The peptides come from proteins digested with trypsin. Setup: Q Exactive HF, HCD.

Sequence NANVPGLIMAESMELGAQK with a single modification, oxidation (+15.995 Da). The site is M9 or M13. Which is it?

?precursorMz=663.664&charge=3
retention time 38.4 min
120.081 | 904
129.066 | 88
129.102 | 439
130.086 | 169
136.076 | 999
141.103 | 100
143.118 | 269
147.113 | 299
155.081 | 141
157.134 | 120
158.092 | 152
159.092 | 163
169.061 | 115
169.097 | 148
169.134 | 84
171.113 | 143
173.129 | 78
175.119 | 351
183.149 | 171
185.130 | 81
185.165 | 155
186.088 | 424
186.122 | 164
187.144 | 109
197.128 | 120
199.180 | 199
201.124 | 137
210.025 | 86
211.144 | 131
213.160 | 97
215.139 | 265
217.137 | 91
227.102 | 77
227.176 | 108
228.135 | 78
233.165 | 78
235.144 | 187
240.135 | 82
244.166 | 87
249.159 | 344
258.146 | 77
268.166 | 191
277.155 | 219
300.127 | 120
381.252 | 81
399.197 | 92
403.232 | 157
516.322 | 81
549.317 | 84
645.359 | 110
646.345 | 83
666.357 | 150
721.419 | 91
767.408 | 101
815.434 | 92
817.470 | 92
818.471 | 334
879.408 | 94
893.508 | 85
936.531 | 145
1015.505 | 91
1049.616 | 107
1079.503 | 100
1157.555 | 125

The site is M13, and the peptide is written NANVPGLIMAESM[Oxidation]ELGAQK. The fragment evidence, y8 at 879.408 and y10 at 1079.503, agrees with M13 but not with M9.

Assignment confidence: 0.90
Next best: NANVPGLIM[Oxidation]AESMELGAQK - 0.05
Peak assignments for the leading candidate: y1 = 147.113, y4 = 403.232, y5 = 516.322, y6 = 645.359, y8 = 879.408, y10 = 1079.503, b2 = 186.088, b3 = 300.127, b4 = 399.197, b7 = 666.357, y1-H2O = 129.102, y1-NH3 = 130.086, y2-NH3 = 258.146, y10-CH4SO = 1015.505, b2-NH3 = 169.061, a2 = 158.092